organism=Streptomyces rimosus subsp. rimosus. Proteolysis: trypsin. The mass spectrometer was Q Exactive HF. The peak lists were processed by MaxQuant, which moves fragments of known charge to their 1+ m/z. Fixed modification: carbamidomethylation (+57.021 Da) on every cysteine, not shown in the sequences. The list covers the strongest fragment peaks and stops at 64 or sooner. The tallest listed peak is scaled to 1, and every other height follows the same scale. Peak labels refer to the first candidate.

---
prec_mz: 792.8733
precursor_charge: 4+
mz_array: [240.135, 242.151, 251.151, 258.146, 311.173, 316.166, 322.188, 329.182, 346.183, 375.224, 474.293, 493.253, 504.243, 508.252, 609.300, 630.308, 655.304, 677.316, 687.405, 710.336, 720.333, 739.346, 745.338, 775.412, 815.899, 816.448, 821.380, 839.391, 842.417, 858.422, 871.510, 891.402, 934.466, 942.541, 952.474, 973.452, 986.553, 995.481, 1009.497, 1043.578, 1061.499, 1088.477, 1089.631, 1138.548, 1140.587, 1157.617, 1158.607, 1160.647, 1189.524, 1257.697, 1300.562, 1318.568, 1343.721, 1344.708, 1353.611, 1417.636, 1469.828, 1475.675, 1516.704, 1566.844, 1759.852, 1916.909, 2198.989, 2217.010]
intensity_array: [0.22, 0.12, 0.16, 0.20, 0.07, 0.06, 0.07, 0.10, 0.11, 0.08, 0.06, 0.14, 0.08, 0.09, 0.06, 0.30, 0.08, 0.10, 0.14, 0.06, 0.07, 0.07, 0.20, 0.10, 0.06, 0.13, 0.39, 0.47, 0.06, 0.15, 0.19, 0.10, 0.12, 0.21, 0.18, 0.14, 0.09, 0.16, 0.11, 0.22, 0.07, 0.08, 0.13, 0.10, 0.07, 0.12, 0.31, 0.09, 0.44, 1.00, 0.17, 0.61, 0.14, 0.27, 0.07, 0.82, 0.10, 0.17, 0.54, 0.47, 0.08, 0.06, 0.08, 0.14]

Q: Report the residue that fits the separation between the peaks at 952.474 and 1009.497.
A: The two peaks differ by 57.023; this matches glycine (G), residue mass 57.021.

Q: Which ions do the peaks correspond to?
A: 346.18 is y3, 493.25 is y4, 630.31 is y5, 745.34 is y6, 858.42 is y7, 973.45 is y8, 1088.48 is y9, 1189.52 is y10, 1318.57 is y11, 1417.64 is y12, 1516.70 is y13, 1916.91 is y17, 2217.01 is y20, 251.15 is b2, 322.19 is b3, 508.25 is b5, 609.30 is b6, 839.39 is b8, 952.47 is b9, 1009.50 is b10, 1138.55 is b11, 655.30 is b13²⁺, 1300.56 is y11-H2O, 2198.99 is y20-H2O, 720.33 is b7-H2O, 821.38 is b8-H2O, 934.47 is b9-H2O

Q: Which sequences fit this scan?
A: LHAGETETIGENGTEIVVETDDIDHFGNR
Confidence: 99%
Also possible: nothing close

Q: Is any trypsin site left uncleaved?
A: Missed sites: 0.